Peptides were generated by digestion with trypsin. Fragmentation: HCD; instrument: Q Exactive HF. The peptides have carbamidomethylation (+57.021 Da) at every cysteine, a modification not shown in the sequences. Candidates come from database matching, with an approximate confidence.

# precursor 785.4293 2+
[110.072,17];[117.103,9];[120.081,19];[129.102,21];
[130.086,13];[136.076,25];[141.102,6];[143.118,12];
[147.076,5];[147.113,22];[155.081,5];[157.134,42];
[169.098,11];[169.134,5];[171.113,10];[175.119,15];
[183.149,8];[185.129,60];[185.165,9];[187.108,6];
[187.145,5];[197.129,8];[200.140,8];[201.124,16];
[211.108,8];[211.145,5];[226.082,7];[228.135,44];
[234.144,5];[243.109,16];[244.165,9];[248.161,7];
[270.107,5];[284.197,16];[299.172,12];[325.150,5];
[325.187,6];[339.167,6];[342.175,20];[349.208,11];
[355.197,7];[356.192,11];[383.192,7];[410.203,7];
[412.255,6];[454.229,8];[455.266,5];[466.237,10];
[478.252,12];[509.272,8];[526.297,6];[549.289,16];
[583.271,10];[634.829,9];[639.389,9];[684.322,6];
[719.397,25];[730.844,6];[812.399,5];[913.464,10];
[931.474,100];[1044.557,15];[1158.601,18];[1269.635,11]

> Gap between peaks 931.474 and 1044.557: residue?
The peaks are 113.083 apart, matching leucine or isoleucine (L/I) with residue mass 113.084.

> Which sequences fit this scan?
{"AIVQNLPDGLAETTK": "99%"}

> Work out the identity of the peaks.
147.113 = y1+ | 248.161 = y2+ | 349.208 = y3+ | 478.252 = y4+ | 549.289 = y5+ | 719.397 = y7+ | 931.474 = y9+ | 466.237 = y9++ | 1044.557 = y10+ | 1158.601 = y11+ | 185.129 = b2+ | 284.197 = b3+ | 412.255 = b4+ | 526.297 = b5+ | 639.389 = b6+ | 129.102 = y1-H2O+ | 130.086 = y1-NH3+ | 913.464 = y9-H2O+ | 1269.635 = y12-NH3+ | 634.829 = y12-H2O++ | 509.272 = b5-NH3+ | 157.134 = a2+ | 143.118 = int. GL-CO | 171.113 = int. GL | 183.149 = int. LP-CO | 200.140 = int. VQ-CO | 211.145 = int. LP | 228.135 = int. VQ | 243.109 = int. QN | 270.107 = int. PDG | 325.187 = int. NLP | 342.175 = int. VQN | 356.192 = int. QNL | 383.192 = int. LPDG | 454.229 = int. PDGLA | 583.271 = int. PDGLAE

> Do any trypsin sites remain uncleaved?
There are none.

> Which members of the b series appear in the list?
b2, b3, b4, b5 and b6.

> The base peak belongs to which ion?
m/z 931.474 corresponds to y9+, i.e. the last 9 residues (PDGLAETTK), charge 1+.